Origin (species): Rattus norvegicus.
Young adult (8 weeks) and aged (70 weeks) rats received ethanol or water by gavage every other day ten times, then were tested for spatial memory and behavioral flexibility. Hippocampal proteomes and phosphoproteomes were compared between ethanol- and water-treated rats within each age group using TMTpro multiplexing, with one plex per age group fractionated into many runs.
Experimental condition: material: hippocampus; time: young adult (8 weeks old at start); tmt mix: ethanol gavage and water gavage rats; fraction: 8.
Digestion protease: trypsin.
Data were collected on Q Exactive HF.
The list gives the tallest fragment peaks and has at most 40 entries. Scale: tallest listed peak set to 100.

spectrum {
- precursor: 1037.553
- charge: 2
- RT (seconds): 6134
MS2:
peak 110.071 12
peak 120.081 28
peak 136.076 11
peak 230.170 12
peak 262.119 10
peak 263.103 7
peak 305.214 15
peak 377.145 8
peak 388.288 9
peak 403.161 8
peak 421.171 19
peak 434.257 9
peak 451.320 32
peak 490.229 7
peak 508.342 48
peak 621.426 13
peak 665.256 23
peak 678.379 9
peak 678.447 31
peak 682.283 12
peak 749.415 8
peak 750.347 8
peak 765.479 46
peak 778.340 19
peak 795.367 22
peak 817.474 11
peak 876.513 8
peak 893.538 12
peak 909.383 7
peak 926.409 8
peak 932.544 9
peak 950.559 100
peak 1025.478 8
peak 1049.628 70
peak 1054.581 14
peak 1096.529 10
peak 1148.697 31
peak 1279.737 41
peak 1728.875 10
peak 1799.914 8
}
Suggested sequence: TGFDFNIMVVGQSGLGK(tmtpro) (prob. 99%)
Elemental formula: C87[13C]7H149N21[15N]2O27S
Theoretical neutral mass: 2073.0890 Da
Cleavages seen: 12 of 16
Explained peaks:
mz,ion
950.559,y7
1049.628,y8
508.342,y2
765.479,y5
1279.737,y10
451.320,y1
1148.697,y9
678.447,y4
120.081,imm(F)
665.256,b6-NH3
795.367,b7
778.340,b7-NH3
421.171,b4
305.214,cleaved tag
621.426,y3
682.283,b6
893.538,y6
262.119,int FN
932.544,y7-H2O
377.145,int DFN
403.161,b4-H2O
926.409,b8
876.513,y6-NH3
1025.478,b9
263.103,int FD
909.383,b8-NH3
490.229,int DFNI